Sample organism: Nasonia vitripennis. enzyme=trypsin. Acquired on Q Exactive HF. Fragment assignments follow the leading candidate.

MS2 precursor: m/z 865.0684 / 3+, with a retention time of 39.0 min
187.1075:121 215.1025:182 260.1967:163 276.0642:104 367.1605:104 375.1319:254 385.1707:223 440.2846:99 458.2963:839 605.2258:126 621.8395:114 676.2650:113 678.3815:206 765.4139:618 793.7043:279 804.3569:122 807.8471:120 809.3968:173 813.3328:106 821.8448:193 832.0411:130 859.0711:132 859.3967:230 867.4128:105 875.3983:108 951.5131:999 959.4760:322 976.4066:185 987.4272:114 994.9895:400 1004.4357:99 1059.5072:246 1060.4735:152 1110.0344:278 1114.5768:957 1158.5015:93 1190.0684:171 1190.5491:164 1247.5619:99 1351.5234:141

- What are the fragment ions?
  187.11 (a2+), 215.10 (b2+), 260.20 (y2+), 276.06 (internal-DC[+57.0215]), 375.13 (b3+), 440.28 (y4-H2O+), 458.30 (y4+), 605.23 (b5+), 621.84 (y11++), 676.27 (b6+), 678.38 (y6+), 765.41 (y7+), 793.70 (y21+++), 809.40 (y14++), 813.33 (b14-NH3++), 821.84 (b14++), 832.04 (y22+++), 859.07 (precursor-H2O+++), 859.40 (precursor-NH3+++), 951.51 (y9+), 959.48 (y17++), 976.41 (b9+), 994.99 (y18++), 1059.51 (y19++), 1110.03 (y20++), 1114.58 (y10+), 1158.50 (b21-H2O++), 1247.56 (y22++), 1351.52 (b12+)

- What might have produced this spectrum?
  {"VDC[+57.0215]TEAGKDTC[+57.0215]NKYSVSGYPTLK": "secure"}